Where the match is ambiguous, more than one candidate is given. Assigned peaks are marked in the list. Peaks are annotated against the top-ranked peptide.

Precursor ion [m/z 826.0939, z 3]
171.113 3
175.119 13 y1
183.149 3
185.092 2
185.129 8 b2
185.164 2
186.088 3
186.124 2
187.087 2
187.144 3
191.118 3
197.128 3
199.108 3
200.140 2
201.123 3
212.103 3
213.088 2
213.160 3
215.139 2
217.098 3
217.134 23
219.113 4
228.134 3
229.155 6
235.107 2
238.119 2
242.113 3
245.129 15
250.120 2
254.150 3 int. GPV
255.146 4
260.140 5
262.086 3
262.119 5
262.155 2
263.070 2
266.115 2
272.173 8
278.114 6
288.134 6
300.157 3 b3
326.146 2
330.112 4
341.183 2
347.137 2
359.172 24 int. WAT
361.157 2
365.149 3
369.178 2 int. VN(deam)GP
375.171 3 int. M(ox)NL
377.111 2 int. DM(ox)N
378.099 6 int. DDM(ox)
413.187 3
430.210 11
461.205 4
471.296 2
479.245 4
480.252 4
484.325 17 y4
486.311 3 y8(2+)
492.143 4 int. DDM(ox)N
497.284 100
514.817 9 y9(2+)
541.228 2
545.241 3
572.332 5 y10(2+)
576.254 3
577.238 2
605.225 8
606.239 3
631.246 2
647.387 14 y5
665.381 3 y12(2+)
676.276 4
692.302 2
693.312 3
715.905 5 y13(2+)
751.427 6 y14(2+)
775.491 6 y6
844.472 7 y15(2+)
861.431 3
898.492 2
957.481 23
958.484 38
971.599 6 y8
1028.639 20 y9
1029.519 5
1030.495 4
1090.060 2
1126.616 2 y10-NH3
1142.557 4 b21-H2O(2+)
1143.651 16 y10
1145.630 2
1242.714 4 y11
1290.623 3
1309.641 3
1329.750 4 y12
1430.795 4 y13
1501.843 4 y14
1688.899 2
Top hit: AIDDM(ox)NLWATSVN(deam)GPVKYPVIR
Estimated confidence: very strong, 99%
Also possible: none found
Chemical formula: C111H174N28O34S; Calculated monoisotopic mass: 2475.2468 Da; Mass error: +5.3 ppm; Intensity explained: 33%; Taxon: Nitrospira moscoviensis; Measured neutral mass: 2475.260 Da

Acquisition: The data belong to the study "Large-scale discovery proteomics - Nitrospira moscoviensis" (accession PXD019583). organism=Nitrospira moscoviensis. Sample conditions: strain: M-1; genome: NZ_CP011801.1; material: cells; medium: NOB mineral salts medium with nitrite; setting: membrane bioreactor, steady state; extract: membrane protein fraction (DDM solubilised). Protease used: trypsin. Acquisition instrument: Q Exactive.